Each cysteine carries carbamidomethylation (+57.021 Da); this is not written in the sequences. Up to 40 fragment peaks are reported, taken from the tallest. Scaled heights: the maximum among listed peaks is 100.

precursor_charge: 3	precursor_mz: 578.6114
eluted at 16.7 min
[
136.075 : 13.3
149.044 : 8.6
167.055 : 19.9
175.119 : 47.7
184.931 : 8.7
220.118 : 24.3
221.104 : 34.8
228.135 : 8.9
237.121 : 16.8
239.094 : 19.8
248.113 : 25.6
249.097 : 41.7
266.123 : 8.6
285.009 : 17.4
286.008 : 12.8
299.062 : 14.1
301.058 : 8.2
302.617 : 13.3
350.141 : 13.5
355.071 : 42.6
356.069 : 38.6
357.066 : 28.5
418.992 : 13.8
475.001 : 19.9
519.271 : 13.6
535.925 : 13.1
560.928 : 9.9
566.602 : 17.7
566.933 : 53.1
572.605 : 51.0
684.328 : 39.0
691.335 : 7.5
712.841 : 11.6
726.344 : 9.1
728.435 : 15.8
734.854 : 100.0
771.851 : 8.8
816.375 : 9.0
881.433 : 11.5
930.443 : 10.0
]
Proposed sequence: QHTSQDRVESLYDR
Confidence in the match: 90%
Elemental formula: C71H112N24O27
Monoisotopic mass: 1732.8129 Da
Explained intensity: 44%
From protein: Mannitol-1-phosphate 5-dehydrogenase (ASPBRDRAFT_117349, A0A1L9UX80)
Location: 138-151
Neutral mass: 1732.812 Da
Stretches of unproven order: S4-D6, V8-D13
Peak identities: 136.075 (Y immonium), 175.119 (y1), 248.113 (b2-H2O), 249.097 (b2-NH3), 266.123 (b2), 350.141 (b3-NH3), 519.271 (y8++), 535.925 (y13+++), 572.605 (prec-H2O+++), 684.328 (y11++), 726.344 (y12-NH3++), 734.854 (y12++), 881.433 (y7)

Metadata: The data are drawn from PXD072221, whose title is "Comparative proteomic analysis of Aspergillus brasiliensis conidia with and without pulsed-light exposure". In terms of species, the sample is from Aspergillus brasiliensis CBS 101740. Sample conditions: strain: CBS 101740; material: conidia; treatment: pulsed light; dose: 1.24 J/cm2. Protein digestion was performed with trypsin. MS/MS acquired on Q Exactive HF.